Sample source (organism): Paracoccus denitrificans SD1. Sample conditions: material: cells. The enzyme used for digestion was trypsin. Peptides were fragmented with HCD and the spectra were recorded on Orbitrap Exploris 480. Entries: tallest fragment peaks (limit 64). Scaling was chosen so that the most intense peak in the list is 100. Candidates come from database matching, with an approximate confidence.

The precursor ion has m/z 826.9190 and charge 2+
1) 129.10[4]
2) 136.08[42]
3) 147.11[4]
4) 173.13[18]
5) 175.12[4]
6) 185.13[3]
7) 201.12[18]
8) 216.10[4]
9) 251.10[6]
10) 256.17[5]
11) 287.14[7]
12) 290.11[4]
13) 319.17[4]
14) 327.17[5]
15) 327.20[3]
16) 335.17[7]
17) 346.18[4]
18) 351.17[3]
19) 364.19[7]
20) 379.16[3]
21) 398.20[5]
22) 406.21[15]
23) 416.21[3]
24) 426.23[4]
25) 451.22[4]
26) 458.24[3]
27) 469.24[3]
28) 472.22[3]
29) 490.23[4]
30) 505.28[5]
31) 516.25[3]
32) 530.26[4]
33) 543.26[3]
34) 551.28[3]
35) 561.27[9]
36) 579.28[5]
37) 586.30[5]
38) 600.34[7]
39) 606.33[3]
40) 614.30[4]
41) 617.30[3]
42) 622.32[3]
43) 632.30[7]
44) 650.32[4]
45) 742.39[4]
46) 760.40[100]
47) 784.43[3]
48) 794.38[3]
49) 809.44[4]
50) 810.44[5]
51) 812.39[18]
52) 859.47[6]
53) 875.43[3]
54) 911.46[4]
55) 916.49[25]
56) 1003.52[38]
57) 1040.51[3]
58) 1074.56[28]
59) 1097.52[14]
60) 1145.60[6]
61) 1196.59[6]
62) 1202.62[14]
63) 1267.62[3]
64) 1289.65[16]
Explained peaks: y1 +K (147.11) | y3 +GM (335.17) | y4 +A (406.21) | y5 +V (505.28) | y6 +T (606.33) | y8 +PG (760.40) | y9 +V (859.47) | y10 +G (916.49) | y11 +S (1003.52) | y12 +A (1074.56) | y13 +A (1145.60) | y14 +G (1202.62) | y15 +S (1289.65) | b2 +SL (201.12) | b3 +Y (364.19) | b4 +S (451.22) | b6 +GA (579.28) | b7 +A (650.32) | y1-H2O (129.10) | y8-H2O (742.39) | b3-H2O (346.18) | b5-H2O (490.23) | b6-H2O (561.27) | b7-H2O (632.30) | b10-H2O (875.43) | a2 (173.13) | a6 (551.28) | a7 (622.32) | int. SGA (216.10) | int. YS (251.10) | int. SGAA (287.14) | int. YSGA (379.16) | int. PGTVA (426.23) | Y immonium (136.08)
Interpretation: SLYSGAASGVPGTVAGMK
Confidence: near certain
Lower-ranked matches: none
Calculated mass: 1651.8240 Da | Precursor error: -0.3 ppm | Share of listed intensity explained: 76% | Backbone bonds with an ion: 14 of 17 | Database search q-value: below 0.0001 | Species: Paracoccus denitrificans | Precursor neutral mass: 1651.823 Da | Order not shown by the fragments: S1-L2, P11-G12, G16-M17